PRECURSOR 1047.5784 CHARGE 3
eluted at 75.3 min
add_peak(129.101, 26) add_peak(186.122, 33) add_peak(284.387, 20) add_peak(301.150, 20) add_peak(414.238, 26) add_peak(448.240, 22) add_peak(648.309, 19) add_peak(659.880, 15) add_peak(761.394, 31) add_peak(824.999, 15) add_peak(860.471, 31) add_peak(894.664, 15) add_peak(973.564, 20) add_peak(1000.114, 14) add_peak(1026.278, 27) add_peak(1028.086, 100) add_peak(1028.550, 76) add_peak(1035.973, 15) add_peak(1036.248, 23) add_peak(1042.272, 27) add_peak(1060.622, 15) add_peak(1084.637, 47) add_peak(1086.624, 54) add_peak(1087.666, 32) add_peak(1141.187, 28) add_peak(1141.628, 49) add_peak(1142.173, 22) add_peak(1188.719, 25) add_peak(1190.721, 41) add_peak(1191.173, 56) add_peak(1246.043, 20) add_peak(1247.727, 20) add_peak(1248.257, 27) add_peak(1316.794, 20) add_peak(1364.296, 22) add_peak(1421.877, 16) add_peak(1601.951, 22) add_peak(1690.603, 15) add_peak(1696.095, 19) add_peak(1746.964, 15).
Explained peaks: y4 (448.240); b2 +GK (186.122); b3 +D (301.150); b4 +L (414.238); b6 +SM[Oxidation] (648.309); b7 +I (761.394); b8 +V (860.471); b10 +LL (1086.624); y1-H2O (129.101)
Sequence: GKDLSM[Oxidation]IVLLPNEIDGLQKLEEKLTAEK, probable
Precursor error: +2.7 ppm; Measured neutral mass: 3139.713 Da; Order taken from the database: G1-K2, S5-M6, P11-L24, T25-K28

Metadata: The sample was prepared from Homo sapiens. Protease for the digest: trypsin. Which fragmentation method? HCD.